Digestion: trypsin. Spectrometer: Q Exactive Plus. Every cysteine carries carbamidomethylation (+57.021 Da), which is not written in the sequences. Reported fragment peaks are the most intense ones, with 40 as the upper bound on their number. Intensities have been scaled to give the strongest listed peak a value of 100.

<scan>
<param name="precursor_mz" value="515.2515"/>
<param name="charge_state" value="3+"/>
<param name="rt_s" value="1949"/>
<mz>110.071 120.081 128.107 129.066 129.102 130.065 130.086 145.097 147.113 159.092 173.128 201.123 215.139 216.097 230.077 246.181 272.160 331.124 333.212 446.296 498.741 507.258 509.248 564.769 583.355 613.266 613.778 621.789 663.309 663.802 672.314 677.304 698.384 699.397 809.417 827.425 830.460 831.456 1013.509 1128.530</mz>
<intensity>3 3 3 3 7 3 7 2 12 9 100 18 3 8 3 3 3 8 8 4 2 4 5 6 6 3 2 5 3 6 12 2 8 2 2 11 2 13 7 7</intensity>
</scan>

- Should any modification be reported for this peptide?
  No, none.

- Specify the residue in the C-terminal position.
  Lysine (K).

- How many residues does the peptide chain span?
  Its length is 13 residues.

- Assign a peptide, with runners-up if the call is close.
    SLTNDWEDHLSVK [firm, 99%]

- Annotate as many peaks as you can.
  [(147.113, "y1"), (246.181, "y2"), (333.212, "y3"), (446.296, "y4"), (583.355, "y5"), (698.384, "y6"), (827.425, "y7"), (1013.509, "y8"), (507.258, "y8++"), (1128.530, "y9"), (564.769, "y9++"), (621.789, "y10++"), (672.314, "y11++"), (201.123, "b2"), (129.102, "y1-H2O"), (130.086, "y1-NH3"), (215.139, "y4-NH3++"), (809.417, "y7-H2O"), (498.741, "y8-NH3++"), (663.309, "y11-H2O++"), (663.802, "y11-NH3++"), (173.128, "a2"), (509.248, "precursor-H2O+++"), (216.097, "internal-TN"), (230.077, "internal-ND"), (331.124, "internal-TND"), (110.071, "immonium H"), (159.092, "immonium W")]

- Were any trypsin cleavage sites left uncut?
  It has none.

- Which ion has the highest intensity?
  The ion at m/z 173.128 is a2, corresponding to the first 2 residues (SL), charge 1+, minus CO.

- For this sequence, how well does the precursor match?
  The theoretical value, m/z 515.2511, yields a relative error of +0.8 ppm.